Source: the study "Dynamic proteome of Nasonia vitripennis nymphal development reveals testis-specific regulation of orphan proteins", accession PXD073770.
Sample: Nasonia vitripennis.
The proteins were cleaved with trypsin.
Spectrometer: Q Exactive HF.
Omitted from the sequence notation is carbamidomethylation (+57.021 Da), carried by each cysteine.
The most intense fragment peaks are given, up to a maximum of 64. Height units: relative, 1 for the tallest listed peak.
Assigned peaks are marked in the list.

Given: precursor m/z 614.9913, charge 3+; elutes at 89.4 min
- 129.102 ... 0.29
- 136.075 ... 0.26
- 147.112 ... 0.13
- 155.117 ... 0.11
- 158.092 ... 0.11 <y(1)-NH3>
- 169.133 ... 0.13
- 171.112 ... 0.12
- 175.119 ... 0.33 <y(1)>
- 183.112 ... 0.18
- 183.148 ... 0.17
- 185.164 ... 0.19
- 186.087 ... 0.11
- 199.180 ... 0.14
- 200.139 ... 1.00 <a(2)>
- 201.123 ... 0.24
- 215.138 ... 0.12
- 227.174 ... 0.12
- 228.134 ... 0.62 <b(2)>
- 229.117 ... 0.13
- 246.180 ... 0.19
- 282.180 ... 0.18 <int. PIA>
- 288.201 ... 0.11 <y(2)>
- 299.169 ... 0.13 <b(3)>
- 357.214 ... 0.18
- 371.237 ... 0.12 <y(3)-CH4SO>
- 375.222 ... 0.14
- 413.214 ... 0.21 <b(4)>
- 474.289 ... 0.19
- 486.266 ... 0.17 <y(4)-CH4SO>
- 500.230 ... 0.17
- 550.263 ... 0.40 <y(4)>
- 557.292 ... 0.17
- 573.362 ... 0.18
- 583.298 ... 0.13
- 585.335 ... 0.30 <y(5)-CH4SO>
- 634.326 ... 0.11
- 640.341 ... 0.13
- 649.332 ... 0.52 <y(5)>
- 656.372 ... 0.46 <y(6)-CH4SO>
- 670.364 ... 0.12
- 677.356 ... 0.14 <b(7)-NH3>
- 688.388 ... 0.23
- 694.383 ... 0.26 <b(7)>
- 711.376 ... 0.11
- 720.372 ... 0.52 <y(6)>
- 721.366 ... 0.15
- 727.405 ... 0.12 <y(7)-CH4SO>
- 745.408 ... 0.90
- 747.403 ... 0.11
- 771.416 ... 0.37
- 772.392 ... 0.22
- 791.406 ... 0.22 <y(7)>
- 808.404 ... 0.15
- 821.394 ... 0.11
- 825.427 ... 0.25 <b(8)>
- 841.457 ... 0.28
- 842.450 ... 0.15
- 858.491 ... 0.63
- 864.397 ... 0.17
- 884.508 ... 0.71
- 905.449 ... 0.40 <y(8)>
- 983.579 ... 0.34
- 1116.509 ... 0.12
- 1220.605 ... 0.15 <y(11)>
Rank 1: NIANPIAMLNAAVDM[+15.9949]LR
How sure: 99%
Other possibilities: none
Formula: C78H135N23O24S2
Precursor error: +1.6 ppm
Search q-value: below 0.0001
Neutral mass: 1841.952 Da
Order not fixed by the main ion series: N1-I2, P5-I6, D14-M15
Likely interfering peptide: LTLKAEDLVLGDVVEVK (3+, m/z 614.36): 147.112 = y(1), 215.138 = b(2), 246.180 = y(2), 375.222 = y(3), 474.289 = y(4), 573.362 = y(5), 688.388 = y(6), 745.408 = y(7), 858.491 = y(8), 884.508 = b(8), 983.579 = b(9)